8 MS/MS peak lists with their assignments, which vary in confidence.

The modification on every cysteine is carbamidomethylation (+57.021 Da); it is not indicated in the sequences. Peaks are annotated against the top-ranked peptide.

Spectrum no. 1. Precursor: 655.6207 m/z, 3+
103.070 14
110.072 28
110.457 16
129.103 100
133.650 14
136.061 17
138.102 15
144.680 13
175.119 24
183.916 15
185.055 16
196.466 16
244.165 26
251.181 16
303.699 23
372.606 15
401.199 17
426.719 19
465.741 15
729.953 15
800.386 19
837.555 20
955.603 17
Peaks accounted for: nothing assigned
Top candidate: no confident match

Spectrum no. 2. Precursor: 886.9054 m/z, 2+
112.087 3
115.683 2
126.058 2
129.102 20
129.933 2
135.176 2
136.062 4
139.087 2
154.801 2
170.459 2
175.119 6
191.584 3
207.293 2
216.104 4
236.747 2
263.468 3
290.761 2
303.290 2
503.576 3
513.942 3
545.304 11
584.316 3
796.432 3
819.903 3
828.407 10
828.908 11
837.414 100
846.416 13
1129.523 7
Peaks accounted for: nothing assigned
Top candidate: unknown

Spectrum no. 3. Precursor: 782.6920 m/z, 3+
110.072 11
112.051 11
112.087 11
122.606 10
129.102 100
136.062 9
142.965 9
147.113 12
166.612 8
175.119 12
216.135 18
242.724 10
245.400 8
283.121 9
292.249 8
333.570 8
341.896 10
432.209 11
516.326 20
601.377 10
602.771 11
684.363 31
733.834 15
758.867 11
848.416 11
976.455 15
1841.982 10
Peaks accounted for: nothing assigned
Top candidate: none found

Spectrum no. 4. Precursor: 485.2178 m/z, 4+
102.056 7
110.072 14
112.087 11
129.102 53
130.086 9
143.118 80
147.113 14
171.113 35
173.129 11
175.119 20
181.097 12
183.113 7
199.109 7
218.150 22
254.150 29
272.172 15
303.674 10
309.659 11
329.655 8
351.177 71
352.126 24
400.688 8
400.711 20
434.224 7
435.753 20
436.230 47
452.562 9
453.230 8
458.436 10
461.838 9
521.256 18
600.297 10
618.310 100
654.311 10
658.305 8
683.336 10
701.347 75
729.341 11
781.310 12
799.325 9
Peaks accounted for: nothing assigned
Top candidate: none found

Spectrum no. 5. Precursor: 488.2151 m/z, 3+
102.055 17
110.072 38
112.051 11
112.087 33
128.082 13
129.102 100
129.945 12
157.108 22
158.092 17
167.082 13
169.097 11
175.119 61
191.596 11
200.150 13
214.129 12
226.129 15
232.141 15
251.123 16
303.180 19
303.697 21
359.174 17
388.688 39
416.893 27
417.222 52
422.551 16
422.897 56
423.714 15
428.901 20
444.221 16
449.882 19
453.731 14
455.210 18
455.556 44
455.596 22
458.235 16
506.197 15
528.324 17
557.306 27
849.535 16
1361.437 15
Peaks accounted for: nothing assigned
Top candidate: no reliable match

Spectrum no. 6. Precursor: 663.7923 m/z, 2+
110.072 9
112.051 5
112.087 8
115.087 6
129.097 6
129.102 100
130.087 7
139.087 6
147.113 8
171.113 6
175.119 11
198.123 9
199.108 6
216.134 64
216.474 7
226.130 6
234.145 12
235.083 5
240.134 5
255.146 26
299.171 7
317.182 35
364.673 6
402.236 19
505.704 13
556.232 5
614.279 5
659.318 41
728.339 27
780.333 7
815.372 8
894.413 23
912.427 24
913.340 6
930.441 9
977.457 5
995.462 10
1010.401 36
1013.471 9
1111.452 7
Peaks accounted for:
y1-H2O	129.10
y1-NH3	130.09
y1	147.11
b2-H2O	198.12
b2-NH3	199.11
b2	216.13
y2	234.15
b3-H2O	299.17
b3	317.18
y7-H3PO4 2+	364.67
y4	402.24
y9 2+	505.70
y10 2+	556.23
y6	659.32
y7-H3PO4	728.34
y8-H3PO4	815.37
y9-H3PO4	912.43
y8	913.34
b10-H3PO4	995.46
y9	1010.40
y10-H3PO4	1013.47
y10	1111.45
Top candidate: SKTPSS[Phospho]PCPASK - probable
Mass error: +1.0 ppm
Organism: Homo sapiens
Residues the ladder does not order: S1-K2, S5-S6, P7-C8, P9-A10

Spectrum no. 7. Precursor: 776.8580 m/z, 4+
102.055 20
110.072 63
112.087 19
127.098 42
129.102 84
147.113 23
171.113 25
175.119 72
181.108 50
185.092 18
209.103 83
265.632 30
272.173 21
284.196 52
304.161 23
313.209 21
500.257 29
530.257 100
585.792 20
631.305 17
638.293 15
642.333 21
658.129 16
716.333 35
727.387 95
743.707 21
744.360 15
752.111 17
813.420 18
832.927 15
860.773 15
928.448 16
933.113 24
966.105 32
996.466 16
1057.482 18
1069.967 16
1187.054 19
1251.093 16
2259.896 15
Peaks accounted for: nothing assigned
Top candidate: not identified

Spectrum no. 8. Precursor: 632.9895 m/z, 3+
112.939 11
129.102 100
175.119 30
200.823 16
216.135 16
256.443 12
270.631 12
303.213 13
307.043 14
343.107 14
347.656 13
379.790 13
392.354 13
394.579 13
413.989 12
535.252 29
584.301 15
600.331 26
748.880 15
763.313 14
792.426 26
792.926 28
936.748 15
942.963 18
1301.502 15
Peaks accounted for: nothing assigned
Top candidate: none found

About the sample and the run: The biological material was derived from Homo sapiens. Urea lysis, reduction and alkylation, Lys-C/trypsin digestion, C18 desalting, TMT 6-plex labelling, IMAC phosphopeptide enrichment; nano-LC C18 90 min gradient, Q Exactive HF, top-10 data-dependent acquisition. The measurements were made on Q Exactive HF.